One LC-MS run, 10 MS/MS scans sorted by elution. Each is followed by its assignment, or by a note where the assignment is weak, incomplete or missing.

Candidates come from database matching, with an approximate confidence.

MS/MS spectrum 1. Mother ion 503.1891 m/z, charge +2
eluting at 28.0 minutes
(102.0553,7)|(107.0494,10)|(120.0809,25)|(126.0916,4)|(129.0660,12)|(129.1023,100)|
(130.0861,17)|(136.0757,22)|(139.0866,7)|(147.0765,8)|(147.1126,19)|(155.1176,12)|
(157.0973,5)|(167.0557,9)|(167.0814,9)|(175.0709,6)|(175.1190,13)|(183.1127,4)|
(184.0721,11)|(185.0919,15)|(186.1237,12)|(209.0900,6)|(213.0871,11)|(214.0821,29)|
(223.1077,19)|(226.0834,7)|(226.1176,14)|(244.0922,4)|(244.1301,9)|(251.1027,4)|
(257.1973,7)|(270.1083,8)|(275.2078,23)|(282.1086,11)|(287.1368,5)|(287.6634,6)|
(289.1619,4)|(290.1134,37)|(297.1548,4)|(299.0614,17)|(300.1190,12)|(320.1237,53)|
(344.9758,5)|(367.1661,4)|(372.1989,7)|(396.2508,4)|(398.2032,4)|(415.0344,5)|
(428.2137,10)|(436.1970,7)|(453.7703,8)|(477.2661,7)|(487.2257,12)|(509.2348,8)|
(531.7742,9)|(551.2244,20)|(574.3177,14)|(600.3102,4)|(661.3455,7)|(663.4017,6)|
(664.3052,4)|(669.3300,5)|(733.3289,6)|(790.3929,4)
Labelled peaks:
m/z 551.22: y4
m/z 175.12: y1
m/z 487.23: y4-CH4SO
m/z 147.08: a2
m/z 436.20: y3
m/z 372.20: y3-CH4SO
m/z 733.33: y6-H3PO4
m/z 175.07: b2
m/z 289.16: y2
m/z 664.31: y5
m/z 600.31: y5-CH4SO
m/z 244.09: b3-H3PO4
m/z 367.17: y6-H3PO4^2
Peptide: SSS(ph)LDM(ox)NR
Conf.: very likely
Elemental formula: C34H61N12O19PS
Error: +0.2 ppm
Share of listed intensity explained: 13%
Protein: RalBP1-associated Eps domain-containing protein 1 (REPS1, Q96D71)
Taxon: Homo sapiens

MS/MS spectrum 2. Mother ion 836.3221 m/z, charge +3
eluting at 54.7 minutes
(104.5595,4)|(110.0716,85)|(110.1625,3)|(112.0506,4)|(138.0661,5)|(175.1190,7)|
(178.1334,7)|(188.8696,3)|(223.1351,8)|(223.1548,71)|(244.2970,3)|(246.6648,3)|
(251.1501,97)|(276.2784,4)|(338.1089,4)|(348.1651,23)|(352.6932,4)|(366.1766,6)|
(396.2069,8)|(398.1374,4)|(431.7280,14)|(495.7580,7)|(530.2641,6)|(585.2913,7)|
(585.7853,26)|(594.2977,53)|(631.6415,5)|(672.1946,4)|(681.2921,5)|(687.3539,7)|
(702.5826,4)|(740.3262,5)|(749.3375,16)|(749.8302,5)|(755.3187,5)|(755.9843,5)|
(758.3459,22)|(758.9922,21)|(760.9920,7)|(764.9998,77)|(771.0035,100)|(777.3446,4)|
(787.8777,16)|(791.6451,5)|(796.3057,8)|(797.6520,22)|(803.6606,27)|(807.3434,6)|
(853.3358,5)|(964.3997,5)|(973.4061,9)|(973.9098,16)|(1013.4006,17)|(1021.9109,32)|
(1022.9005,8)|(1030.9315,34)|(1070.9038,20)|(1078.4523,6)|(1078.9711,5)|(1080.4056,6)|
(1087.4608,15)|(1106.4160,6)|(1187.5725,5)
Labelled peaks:
m/z 251.15: b2
m/z 110.07: H immonium
m/z 223.15: a2
m/z 594.30: y12-H3PO4^2
m/z 803.66: parent-H3PO4^3
m/z 348.17: b3-H2O
m/z 431.73: y9^2
m/z 223.14: y4^2
m/z 396.21: y8^2
m/z 796.31: b7
m/z 175.12: y1
m/z 495.76: y10^2
m/z 687.35: y7-NH3
m/z 366.18: b3
m/z 807.34: y16-H3PO4^2
m/z 530.26: y11-H3PO4^2
m/z 853.34: b8
m/z 352.69: y7^2
Peptide: HLDGEEDGS(ph)SDQS(ph)QASGTTGGRR
Conf.: likely
Other contenders: HLDGEEDGSS(ph)DQS(ph)QASGTTGGRR, long shot
The doubt is over which residue is modified.
Protein: Melanoma-associated antigen D2 (MAGED2, Q9UNF1)
Taxon: Homo sapiens

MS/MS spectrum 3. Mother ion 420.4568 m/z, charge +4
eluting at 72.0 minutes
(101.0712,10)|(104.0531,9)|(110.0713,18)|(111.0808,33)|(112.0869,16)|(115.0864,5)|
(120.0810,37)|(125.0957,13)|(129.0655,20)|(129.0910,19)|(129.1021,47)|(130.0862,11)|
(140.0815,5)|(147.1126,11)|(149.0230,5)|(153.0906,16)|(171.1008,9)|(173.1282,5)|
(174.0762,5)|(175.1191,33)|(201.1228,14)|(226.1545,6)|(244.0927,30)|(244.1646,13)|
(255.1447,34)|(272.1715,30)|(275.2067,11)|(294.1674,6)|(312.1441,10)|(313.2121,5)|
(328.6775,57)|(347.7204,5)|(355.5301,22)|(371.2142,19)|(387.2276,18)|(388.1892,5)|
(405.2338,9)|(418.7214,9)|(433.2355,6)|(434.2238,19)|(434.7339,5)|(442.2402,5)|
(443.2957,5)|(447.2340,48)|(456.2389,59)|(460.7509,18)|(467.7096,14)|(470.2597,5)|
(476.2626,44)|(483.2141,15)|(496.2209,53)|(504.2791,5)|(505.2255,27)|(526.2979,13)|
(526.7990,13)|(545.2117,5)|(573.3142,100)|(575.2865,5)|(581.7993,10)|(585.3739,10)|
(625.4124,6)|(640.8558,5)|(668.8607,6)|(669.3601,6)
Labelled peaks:
m/z 573.31: y5
m/z 456.24: b8-H3PO4^2
m/z 328.68: b5-H3PO4^2
m/z 496.22: b8-H2O^2
m/z 476.26: y4
m/z 120.08: F immonium
m/z 255.14: y2-NH3
m/z 175.12: y1
m/z 272.17: y2
m/z 505.23: b8^2
m/z 110.07: H immonium
m/z 112.09: R-NH3 immonium
m/z 467.71: b7-H2O^2
m/z 581.80: b11-H3PO4^2
m/z 294.17: b2
Peptide: RHRHS(ph)PTGPPGFPR
Conf.: near certain
Elemental formula: C70H108N27O20P
Error: -1.2 ppm
Share of listed intensity explained: 47%
Protein: RNA-binding protein 10 (RBM10, P98175)
Taxon: Homo sapiens

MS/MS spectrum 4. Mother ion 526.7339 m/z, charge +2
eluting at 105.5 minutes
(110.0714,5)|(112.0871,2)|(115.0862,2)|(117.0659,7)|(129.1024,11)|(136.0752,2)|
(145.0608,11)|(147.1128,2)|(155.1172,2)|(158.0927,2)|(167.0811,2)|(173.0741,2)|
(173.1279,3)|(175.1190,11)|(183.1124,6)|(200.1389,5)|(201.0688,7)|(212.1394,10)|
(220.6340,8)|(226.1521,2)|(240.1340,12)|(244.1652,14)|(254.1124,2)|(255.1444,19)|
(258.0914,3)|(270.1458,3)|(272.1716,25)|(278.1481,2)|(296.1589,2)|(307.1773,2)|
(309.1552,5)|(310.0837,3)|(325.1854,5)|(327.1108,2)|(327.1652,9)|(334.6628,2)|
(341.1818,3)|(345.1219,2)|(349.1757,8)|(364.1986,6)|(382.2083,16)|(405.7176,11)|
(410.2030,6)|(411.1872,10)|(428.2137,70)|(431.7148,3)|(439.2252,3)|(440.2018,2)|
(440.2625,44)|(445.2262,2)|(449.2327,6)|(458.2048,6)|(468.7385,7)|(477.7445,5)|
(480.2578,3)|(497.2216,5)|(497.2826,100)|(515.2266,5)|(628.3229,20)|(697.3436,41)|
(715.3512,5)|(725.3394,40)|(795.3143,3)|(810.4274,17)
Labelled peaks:
m/z 497.28: y5
m/z 440.26: y4
m/z 697.34: y7-H3PO4
m/z 272.17: y2
m/z 628.32: y6
m/z 255.14: y2-NH3
m/z 810.43: y8-H3PO4
m/z 240.13: b3-H2O
m/z 175.12: y1
m/z 145.06: b2
m/z 405.72: y8-H3PO4^2
m/z 327.17: b4-H3PO4
m/z 349.18: y7-H3PO4^2
m/z 117.07: a2
m/z 458.20: b5-H3PO4
m/z 449.23: y9-H3PO4^2
m/z 515.23: b6-H3PO4
m/z 477.74: parent-H3PO4^2
m/z 795.31: y7
m/z 480.26: y5-NH3
m/z 112.09: R-NH3 immonium
m/z 158.09: y1-NH3
Peptide: GSLS(ph)MGPAPR
Conf.: near certain
Elemental formula: C40H70N13O16PS
Error: +1.0 ppm
Share of listed intensity explained: 55%
Protein: RAS protein activator like-3 (RASAL3, Q86YV0)
Taxon: Homo sapiens

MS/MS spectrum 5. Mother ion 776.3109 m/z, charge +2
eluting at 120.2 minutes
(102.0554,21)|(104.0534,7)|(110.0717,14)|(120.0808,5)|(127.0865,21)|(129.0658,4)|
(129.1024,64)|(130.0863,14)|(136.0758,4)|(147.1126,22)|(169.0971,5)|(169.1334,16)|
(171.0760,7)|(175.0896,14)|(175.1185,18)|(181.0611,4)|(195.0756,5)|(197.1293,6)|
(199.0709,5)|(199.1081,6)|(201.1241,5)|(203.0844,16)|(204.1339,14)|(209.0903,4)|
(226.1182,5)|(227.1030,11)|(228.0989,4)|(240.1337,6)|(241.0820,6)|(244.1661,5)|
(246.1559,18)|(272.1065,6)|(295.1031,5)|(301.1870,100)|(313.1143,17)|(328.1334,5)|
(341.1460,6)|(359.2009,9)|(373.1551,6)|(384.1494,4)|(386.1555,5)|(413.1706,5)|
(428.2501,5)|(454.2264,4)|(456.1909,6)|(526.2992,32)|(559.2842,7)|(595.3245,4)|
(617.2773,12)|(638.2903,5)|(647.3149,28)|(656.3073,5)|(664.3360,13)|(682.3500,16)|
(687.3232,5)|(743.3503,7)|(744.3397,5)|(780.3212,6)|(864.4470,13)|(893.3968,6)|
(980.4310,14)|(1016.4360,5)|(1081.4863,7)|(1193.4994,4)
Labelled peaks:
m/z 301.19: y3
m/z 129.10: y1-H2O
m/z 526.30: y5
m/z 147.11: y1
m/z 203.08: b2
m/z 682.35: y7-H3PO4
m/z 130.09: y1-NH3
m/z 204.13: y2
m/z 175.09: a2
m/z 980.43: y9
m/z 104.05: M immonium
m/z 1081.49: y10
m/z 780.32: y7
m/z 893.40: y8
m/z 272.11: b3-H3PO4
m/z 373.16: b4-H3PO4
m/z 595.32: y6-H3PO4
Peptide: AMS(ph)TTSISS(ph)PQPGK
Conf.: likely
Other contenders: AMST(ph)TSISS(ph)PQPGK, long shot
The doubt is over which residue is modified.
Protein: Drebrin-like protein (DBNL, Q9UJU6)
Taxon: Homo sapiens

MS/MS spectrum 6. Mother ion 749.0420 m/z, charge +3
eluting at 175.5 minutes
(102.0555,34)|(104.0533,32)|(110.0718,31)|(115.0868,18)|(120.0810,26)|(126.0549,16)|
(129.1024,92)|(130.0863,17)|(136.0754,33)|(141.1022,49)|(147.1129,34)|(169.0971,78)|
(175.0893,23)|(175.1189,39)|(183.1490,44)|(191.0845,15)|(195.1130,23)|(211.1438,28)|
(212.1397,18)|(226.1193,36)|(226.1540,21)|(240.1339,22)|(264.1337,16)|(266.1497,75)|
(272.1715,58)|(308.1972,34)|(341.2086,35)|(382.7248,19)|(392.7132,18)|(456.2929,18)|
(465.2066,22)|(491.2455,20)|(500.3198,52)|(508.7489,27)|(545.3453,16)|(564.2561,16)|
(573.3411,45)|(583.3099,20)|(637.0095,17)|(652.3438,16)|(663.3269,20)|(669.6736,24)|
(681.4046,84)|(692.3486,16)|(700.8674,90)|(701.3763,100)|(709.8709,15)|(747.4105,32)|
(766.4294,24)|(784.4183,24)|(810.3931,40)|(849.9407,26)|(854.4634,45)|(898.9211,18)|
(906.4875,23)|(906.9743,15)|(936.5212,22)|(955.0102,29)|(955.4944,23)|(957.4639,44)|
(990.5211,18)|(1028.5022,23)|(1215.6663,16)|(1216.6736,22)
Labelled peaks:
m/z 700.87: y15-H3PO4^2
m/z 681.40: y6
m/z 266.15: PPA internal
m/z 272.17: y2
m/z 573.34: PPAPPL internal
m/z 854.46: y18-H3PO4^2
m/z 175.12: y1
m/z 341.21: y6^2
m/z 308.20: PPL internal
m/z 747.41: b8
m/z 936.52: y9
m/z 382.72: y7-H2O^2
m/z 456.29: y4
m/z 652.34: y14-H3PO4^2
Peptide: SSPPAPPLPPGSGS(ph)PGTPQALPR
Conf.: toss-up
Other contenders: SSPPAPPLPPGSGSPGT(ph)PQALPR, long shot; SSPPAPPLPPGS(ph)GSPGTPQALPR, long shot
The doubt is over which residue is modified.
Protein: SH3 domain-binding protein 1 (SH3BP1, Q9Y3L3)
Taxon: Homo sapiens

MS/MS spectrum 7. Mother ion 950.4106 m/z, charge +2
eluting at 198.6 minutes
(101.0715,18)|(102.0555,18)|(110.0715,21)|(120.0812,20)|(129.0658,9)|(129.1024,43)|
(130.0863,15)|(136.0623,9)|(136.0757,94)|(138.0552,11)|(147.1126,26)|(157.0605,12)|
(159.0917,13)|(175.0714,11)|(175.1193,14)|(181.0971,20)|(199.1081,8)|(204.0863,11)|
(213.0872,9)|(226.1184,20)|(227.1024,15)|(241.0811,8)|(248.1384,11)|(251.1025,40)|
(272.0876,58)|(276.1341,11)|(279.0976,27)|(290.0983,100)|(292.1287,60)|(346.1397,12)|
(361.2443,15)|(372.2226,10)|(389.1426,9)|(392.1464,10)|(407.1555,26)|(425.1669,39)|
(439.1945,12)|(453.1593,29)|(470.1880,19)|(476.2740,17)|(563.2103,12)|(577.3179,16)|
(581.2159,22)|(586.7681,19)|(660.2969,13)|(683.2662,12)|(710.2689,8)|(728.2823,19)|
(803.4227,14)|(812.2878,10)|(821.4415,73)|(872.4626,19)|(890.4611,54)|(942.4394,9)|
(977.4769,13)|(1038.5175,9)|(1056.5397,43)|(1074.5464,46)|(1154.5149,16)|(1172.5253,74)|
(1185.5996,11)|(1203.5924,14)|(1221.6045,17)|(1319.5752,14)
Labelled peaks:
m/z 290.10: b3
m/z 136.08: Y immonium
m/z 1172.53: y10
m/z 821.44: y7
m/z 292.13: YQ internal
m/z 272.09: b3-H2O
m/z 890.46: y8-H3PO4
m/z 1074.55: y10-H3PO4
m/z 129.10: y1-H2O
m/z 251.10: DY-CO internal
m/z 425.17: a4
m/z 453.16: b4
m/z 279.10: DY internal
m/z 407.16: DYQ internal
m/z 147.11: y1
m/z 581.22: b5
m/z 120.08: F immonium
m/z 586.77: y10^2
m/z 728.28: b6
m/z 101.07: Q immonium
m/z 1221.60: y11-H3PO4
m/z 476.27: y4
m/z 577.32: y5
m/z 1154.51: y10-H2O
m/z 130.09: y1-NH3
m/z 361.24: y3
m/z 1319.58: y11
m/z 803.42: y7-H2O
m/z 977.48: y9-H3PO4
m/z 660.30: y11^2
m/z 157.06: b2-H2O
m/z 563.21: b5-H2O
m/z 439.19: YQF internal
m/z 248.14: QF-CO internal
m/z 175.07: b2
m/z 276.13: QF internal
m/z 710.27: b6-H2O
Peptide: SSDYQFPSS(ph)PFTDTLK
Conf.: very likely
Elemental formula: C82H119N18O32P
Error: +4.8 ppm
Share of listed intensity explained: 75%
Protein: Protein TASOR (TASOR, Q9UK61)
Taxon: Homo sapiens

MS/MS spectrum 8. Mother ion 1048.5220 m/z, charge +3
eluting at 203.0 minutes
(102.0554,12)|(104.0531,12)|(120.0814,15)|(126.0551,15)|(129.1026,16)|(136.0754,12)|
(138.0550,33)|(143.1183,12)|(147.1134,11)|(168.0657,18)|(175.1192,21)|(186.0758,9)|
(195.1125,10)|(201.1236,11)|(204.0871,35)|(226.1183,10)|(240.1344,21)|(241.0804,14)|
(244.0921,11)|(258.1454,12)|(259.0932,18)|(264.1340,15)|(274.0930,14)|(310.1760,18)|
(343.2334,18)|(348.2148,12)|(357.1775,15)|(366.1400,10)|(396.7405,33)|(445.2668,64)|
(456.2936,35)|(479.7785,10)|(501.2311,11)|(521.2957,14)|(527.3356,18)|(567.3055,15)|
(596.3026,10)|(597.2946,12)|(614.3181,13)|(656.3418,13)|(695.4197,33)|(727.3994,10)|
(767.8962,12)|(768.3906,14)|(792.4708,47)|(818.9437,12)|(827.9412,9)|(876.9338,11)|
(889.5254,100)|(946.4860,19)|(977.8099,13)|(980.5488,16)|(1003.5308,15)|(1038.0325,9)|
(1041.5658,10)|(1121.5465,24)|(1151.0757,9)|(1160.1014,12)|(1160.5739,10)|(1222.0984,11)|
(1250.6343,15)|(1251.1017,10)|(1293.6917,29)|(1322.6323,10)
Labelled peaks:
m/z 889.53: y9
m/z 445.27: y9^2
m/z 792.47: y8
m/z 456.29: y4
m/z 396.74: y8^2
m/z 695.42: y7
m/z 1293.69: b12-H3PO4
m/z 175.12: y1
m/z 240.13: b3-H2O
m/z 527.34: y5
m/z 980.55: b9
m/z 120.08: F immonium
m/z 357.18: INE internal
m/z 614.32: b6
m/z 348.21: y7^2
m/z 258.15: b3
m/z 597.29: b6-NH3
m/z 102.06: E immonium
m/z 244.09: NE internal
m/z 876.93: y17^2
m/z 201.12: b2
m/z 727.40: b7
m/z 479.78: y10-H3PO4^2
m/z 596.30: b6-H2O
m/z 195.11: PP internal
Peptide: LSGINEIPRPFS(ph)PPVTSNTS(ph)PPPAAPLAR
Conf.: toss-up
Other contenders: LSGINEIPRPFS(ph)PPVTS(ph)NTSPPPAAPLAR, long shot; LSGINEIPRPFS(ph)PPVT(ph)SNTSPPPAAPLAR, long shot
The doubt is over which residue is modified.
Protein: F-BAR domain only protein 2 (FCHO2, Q0JRZ9)
Taxon: Homo sapiens

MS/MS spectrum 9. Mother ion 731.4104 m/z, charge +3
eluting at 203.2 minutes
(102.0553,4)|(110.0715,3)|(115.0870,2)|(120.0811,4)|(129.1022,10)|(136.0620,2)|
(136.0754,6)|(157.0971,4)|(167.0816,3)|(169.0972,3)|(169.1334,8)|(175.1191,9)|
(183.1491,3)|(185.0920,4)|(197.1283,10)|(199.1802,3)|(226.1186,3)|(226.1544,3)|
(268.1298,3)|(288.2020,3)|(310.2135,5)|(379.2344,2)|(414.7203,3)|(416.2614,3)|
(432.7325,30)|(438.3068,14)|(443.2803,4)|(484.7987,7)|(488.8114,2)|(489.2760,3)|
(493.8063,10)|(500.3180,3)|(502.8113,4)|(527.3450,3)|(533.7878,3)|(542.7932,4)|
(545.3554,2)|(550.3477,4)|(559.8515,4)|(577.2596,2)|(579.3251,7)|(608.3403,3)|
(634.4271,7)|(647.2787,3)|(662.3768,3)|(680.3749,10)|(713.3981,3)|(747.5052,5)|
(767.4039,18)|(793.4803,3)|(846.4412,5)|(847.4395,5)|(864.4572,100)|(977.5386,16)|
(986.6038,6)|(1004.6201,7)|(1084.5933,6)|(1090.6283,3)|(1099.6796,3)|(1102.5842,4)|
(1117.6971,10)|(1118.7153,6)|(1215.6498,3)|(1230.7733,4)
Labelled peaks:
m/z 864.46: y7
m/z 432.73: y7^2
m/z 767.40: y6
m/z 977.54: y8
m/z 438.31: b4
m/z 197.13: PV internal
m/z 680.37: y5
m/z 1117.70: b11-H3PO4
m/z 175.12: y1
m/z 169.13: PV-CO internal
m/z 634.43: b6
m/z 579.33: y4
m/z 1004.62: b10-H3PO4
m/z 136.08: Y immonium
m/z 310.21: PVI internal
m/z 847.44: y7-NH3
m/z 747.51: b7
m/z 846.44: y7-H2O
m/z 542.79: b10-H2O^2
m/z 185.09: PS internal
m/z 502.81: b10-H3PO4^2
m/z 157.10: PS-CO internal
m/z 1102.58: b10
m/z 1230.77: b12-H3PO4
m/z 416.26: y3
m/z 489.28: y8^2
m/z 167.08: PS-H2O internal
m/z 226.15: b2
m/z 1090.63: y9
m/z 608.34: b11^2
m/z 288.20: y2
m/z 577.26: PSTYQ internal
Peptide: KPVIPVLS(ph)STILPSTYQIR
Conf.: likely
Other contenders: KPVIPVLSS(ph)TILPSTYQIR, long shot
The doubt is over which residue is modified.
Protein: Phosphoinositide 3-kinase regulatory subunit 4 (PIK3R4, Q99570)
Taxon: Homo sapiens

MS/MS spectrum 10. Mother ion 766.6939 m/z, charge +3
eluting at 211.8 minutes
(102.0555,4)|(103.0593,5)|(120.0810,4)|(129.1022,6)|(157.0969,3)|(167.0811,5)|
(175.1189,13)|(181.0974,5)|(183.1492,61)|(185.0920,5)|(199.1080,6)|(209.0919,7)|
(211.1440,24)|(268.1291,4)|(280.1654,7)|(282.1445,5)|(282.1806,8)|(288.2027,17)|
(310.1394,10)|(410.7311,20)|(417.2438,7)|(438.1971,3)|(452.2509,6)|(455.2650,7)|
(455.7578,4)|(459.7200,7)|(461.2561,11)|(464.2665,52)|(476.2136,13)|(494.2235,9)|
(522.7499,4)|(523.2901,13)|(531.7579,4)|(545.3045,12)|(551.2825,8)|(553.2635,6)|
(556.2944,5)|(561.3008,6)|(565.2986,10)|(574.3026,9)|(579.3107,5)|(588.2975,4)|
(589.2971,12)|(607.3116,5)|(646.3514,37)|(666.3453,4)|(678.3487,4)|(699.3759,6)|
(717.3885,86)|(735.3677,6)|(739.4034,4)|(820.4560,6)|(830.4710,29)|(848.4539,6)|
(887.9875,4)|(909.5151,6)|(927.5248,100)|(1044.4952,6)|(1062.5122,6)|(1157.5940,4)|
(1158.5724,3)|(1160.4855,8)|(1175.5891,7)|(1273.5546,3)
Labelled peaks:
m/z 927.52: y8
m/z 717.39: y6
m/z 183.15: LP-CO internal
m/z 464.27: y8^2
m/z 646.35: y5
m/z 830.47: y7
m/z 211.14: LP internal
m/z 288.20: y2
m/z 175.12: y1
m/z 545.30: y4
m/z 310.14: b3-H3PO4
m/z 494.22: b5-H3PO4
m/z 282.18: PIA internal
m/z 1160.49: b11-H3PO4
m/z 455.27: y8-H2O^2
m/z 209.09: b2-H2O
m/z 417.24: y3
m/z 909.52: y8-H2O
m/z 699.38: y6-H2O
m/z 199.11: a2
m/z 167.08: PS-H2O internal
m/z 607.31: b6-H3PO4
m/z 185.09: PS internal
m/z 102.06: a1
m/z 455.76: y8-NH3^2
m/z 678.35: b7-H3PO4
m/z 157.10: PS-CO internal
Peptide: EPT(ph)PSIAS(ph)DISLPIATQELR
Conf.: long shot
Other contenders: EPT(ph)PSIASDIS(ph)LPIATQELR, long shot; EPTPSIAS(ph)DIS(ph)LPIATQELR, long shot; EPTPS(ph)IAS(ph)DISLPIATQELR, long shot
The doubt is over which residue is modified.
Protein: Extended synaptotagmin-2 (ESYT2, A0FGR8)
Taxon: Homo sapiens

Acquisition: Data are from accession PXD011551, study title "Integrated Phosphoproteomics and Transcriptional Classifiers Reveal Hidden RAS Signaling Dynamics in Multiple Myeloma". Organism: Homo sapiens. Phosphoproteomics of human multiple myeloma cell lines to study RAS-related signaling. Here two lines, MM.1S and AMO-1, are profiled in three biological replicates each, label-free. Recorded for this sample: health: multiple myeloma; strain: AMO-1; extract: phosphopeptide enrichment (Fe3+-IMAC). The peptides result from digestion with trypsin. MS2 spectra: HCD, acquired on Q Exactive Plus.